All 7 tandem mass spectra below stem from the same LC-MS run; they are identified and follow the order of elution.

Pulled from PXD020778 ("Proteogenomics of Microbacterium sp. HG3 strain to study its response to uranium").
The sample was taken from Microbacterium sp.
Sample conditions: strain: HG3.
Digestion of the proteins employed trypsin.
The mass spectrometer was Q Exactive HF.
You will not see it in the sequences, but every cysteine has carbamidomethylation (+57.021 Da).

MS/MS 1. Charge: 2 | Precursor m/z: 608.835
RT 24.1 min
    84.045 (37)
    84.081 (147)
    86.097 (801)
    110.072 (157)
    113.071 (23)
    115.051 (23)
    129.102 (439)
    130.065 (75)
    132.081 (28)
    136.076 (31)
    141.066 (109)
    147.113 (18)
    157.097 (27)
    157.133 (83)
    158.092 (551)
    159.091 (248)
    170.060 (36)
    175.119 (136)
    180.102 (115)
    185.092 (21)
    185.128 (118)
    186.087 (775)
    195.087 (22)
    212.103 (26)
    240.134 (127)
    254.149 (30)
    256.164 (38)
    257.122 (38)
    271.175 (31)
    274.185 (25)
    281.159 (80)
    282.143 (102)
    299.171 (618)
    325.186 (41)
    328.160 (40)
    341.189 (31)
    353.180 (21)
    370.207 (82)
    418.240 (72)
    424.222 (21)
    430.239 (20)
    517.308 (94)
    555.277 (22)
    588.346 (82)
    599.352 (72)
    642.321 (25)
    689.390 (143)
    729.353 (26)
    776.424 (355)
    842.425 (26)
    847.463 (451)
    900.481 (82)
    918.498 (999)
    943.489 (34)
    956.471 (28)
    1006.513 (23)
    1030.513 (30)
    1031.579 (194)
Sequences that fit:
  NAIAASTAVTAAR [0.99]
Molecular formula: C50H89N17O18; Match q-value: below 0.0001
Peak identities: 86.097 = Imm-L/I, 157.133 = AI-CO internal, 158.092 = a2, 175.119 = y1, 185.128 = AI internal, 186.087 = b2, 256.164 = AIA internal, 271.175 = a3, 281.159 = b3-H2O, 282.143 = b3-NH3, 299.171 = b3, 353.180 = b4-NH3, 370.207 = b4, 418.240 = y4, 424.222 = b5-NH3, 517.308 = y5, 588.346 = y6, 689.390 = y7, 776.424 = y8, 847.463 = y9, 900.481 = b10, 918.498 = y10, 1031.579 = y11

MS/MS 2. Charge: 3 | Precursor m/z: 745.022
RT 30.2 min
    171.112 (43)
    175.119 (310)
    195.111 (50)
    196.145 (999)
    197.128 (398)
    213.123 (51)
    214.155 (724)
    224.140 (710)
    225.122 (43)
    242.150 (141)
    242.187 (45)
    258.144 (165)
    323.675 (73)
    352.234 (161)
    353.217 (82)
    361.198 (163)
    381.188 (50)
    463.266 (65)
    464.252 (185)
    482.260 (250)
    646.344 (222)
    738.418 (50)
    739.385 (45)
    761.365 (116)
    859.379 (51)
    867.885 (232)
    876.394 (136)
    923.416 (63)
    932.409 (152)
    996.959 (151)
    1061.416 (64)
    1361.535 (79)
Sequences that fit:
  QLKESGLVGENSDDDERWR [0.90]
Molecular formula: C92H145N29O36; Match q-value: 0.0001
Peak identities: 171.112 = GL internal, 175.119 = y1, 214.155 = a2, 224.140 = b2-H2O, 225.122 = b2-NH3, 242.150 = b2, 242.187 = LK internal, 258.144 = KE internal, 323.675 = y4^2, 352.234 = b3-H2O, 353.217 = b3-NH3, 361.198 = y2, 381.188 = y5^2, 482.260 = b4-NH3, 646.344 = y4, 738.418 = b7-H2O, 761.365 = y5, 867.885 = y15^2, 876.394 = y6, 932.409 = y16^2, 1361.535 = y11-NH3

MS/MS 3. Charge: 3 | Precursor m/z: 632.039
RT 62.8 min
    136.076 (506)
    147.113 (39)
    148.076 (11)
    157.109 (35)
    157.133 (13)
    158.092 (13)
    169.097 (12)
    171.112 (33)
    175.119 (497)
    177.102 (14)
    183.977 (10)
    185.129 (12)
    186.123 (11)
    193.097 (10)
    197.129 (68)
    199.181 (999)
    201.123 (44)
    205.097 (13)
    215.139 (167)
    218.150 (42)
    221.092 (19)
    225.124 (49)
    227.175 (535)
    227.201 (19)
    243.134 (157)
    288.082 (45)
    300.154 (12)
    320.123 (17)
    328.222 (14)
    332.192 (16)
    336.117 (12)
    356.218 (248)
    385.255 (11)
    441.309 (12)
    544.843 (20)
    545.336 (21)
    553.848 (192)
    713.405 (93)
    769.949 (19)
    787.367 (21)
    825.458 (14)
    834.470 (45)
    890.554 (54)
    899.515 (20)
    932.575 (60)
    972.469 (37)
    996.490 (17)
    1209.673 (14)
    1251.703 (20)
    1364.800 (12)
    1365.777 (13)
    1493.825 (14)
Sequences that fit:
  LIEIGFDPALGARPLRR [0.90]
Molecular formula: C86H144N26O22; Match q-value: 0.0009
Peak identities: 157.109 = y1-H2O, 157.133 = AL-CO internal, 158.092 = y1-NH3, 169.097 = PA internal, 171.112 = IG internal, 175.119 = y1, 177.102 = GF-CO internal, 185.129 = AL internal, 199.181 = a2, 205.097 = GF internal, 215.139 = IE-CO internal, 225.124 = IE-H2O internal, 227.175 = b2, 243.134 = IE internal, 300.154 = EIG internal, 320.123 = GFD internal, 328.222 = a3, 356.218 = b3, 545.336 = y10-NH3^2, 553.848 = y10^2, 713.405 = y13^2, 769.949 = y14^2, 825.458 = y15-H2O^2, 834.470 = y15^2

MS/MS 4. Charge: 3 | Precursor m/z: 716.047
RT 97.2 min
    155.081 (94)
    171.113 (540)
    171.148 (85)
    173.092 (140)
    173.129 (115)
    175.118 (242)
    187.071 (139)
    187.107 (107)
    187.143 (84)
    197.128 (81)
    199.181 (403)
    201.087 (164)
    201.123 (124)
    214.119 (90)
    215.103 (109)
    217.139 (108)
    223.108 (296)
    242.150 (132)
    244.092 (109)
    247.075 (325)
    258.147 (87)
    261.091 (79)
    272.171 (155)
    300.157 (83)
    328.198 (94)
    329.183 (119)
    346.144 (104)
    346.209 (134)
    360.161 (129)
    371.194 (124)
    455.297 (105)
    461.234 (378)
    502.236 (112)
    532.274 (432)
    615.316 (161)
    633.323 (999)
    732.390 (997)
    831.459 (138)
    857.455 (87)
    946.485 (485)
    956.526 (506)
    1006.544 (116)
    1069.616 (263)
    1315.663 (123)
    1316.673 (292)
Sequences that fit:
  GLAEMLKGGVIMDVVTADQAK [0.99]
Molecular formula: C92H160N24O30S2; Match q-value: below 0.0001
Peak identities: 155.081 = TA-H2O internal, 171.113 = b2, 173.092 = TA internal, 187.071 = AD internal, 187.107 = DV-CO internal, 201.087 = AE internal, 201.123 = y2-NH3, 214.119 = GGV internal, 215.103 = DV internal, 242.150 = b3, 244.092 = DQ internal, 247.075 = MD internal, 261.091 = EM internal, 328.198 = y3-H2O, 329.183 = y3-NH3, 346.144 = MDV internal, 346.209 = y3, 360.161 = IMD internal, 371.194 = b4, 461.234 = y4, 502.236 = b5, 532.274 = y5, 615.316 = b6, 633.323 = y6, 732.390 = y7, 831.459 = y8, 857.455 = b9, 946.485 = y9, 956.526 = b10, 1069.616 = b11, 1315.663 = b13

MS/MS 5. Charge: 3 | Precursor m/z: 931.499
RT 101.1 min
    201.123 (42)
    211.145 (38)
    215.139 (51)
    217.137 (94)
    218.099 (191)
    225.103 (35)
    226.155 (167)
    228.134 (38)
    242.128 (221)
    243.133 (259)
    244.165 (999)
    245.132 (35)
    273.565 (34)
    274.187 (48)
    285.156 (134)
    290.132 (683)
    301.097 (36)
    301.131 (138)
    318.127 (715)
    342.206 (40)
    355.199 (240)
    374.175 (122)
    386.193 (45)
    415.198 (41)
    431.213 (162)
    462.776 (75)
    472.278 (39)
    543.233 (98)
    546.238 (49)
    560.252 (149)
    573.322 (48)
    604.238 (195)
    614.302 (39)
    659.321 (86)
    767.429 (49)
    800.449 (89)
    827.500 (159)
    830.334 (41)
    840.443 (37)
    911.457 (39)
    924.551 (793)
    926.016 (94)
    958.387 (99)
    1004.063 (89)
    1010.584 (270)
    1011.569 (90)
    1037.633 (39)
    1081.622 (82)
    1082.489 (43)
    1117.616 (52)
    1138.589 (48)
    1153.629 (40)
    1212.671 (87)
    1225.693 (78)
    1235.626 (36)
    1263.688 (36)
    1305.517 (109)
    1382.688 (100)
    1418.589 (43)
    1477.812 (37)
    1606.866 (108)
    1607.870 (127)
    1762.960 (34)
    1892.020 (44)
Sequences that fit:
  WMIEVQGVPADRVVMAPLGGLTVEPK [0.90]
Molecular formula: C126H206N32O35S2; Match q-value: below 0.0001
Peak identities: 201.123 = TV internal, 211.145 = PL internal, 215.139 = LT internal, 217.137 = MI-CO internal, 226.155 = y2-H2O, 228.134 = VQ internal, 243.133 = IE internal, 244.165 = y2, 245.132 = MI internal, 285.156 = VQG internal, 290.132 = a2, 318.127 = b2, 355.199 = y3-H2O, 374.175 = MIE internal, 431.213 = b3, 472.278 = y4, 560.252 = b4, 573.322 = y5, 659.321 = b5, 800.449 = y8, 1010.584 = y10, 1081.622 = y11, 1212.671 = y12, 1382.688 = b12

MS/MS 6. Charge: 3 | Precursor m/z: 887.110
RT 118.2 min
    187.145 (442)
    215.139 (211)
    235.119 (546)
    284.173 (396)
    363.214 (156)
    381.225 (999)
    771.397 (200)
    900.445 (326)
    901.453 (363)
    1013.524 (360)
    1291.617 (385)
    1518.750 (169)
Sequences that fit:
  ITDYADRLLDDLNQLEGFWPHK [0.90]
Molecular formula: C121H179N31O37; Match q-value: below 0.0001
Peak identities: 187.145 = a2, 215.139 = b2, 235.119 = PH internal, 284.173 = y2, 363.214 = y3-H2O, 381.225 = y3, 771.397 = y6, 900.445 = y7, 901.453 = y7+i, 1013.524 = y8, 1291.617 = b11, 1518.750 = b13

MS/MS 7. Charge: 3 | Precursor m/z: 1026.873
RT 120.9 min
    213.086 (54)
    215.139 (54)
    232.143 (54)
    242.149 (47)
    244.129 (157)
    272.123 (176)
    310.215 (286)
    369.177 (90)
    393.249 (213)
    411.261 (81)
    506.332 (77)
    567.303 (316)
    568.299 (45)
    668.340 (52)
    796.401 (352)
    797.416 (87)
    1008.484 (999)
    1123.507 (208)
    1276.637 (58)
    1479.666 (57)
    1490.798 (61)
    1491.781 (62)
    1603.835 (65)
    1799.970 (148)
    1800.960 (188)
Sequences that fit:
  DGVPVITIEQLIAHLNEIDPDGATPSAHR [0.90]
Molecular formula: C134H216N38O45; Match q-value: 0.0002
Peak identities: 213.086 = DP internal, 215.139 = IT internal, 242.149 = QL internal, 244.129 = a3, 272.123 = b3, 369.177 = b4, 411.261 = PVIT internal, 567.303 = y5, 668.340 = y6, 796.401 = y8, 1008.484 = y10, 1123.507 = y11, 1479.666 = y14